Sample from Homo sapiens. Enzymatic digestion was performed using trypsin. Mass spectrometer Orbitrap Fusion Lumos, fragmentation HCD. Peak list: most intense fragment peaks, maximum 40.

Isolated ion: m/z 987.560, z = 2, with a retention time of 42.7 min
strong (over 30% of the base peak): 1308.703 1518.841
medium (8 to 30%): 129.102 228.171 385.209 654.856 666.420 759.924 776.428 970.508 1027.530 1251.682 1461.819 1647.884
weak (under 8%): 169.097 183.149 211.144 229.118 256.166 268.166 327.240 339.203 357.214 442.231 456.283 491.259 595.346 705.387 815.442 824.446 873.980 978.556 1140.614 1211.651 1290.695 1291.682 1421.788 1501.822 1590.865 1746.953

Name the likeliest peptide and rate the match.
VKVEPIPAIGH[Carbamidomethyl]ATLGTASR (0.90)

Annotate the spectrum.
169.097: int. PA; 211.144: b2-NH3+; 228.171: b2+; 229.118: int. VE; 327.240: b3+; 339.203: int. PAIG; 357.214: int. KVE; 456.283: b4+; 491.259: y5+; 654.856: y13++; 666.420: b6+; 705.387: y7+; 759.924: y15++; 776.428: y8+; 815.442: y16-H2O++; 824.446: y16++; 873.980: y17++; 970.508: y9+; 978.556: parent-H2O++; 1027.530: y10+; 1140.614: y11+; 1211.651: y12+; 1290.695: y13-H2O+; 1291.682: y13-NH3+; 1308.703: y13+; 1421.788: y14+; 1501.822: y15-NH3+; 1518.841: y15+; 1647.884: y16+; 1746.953: y17+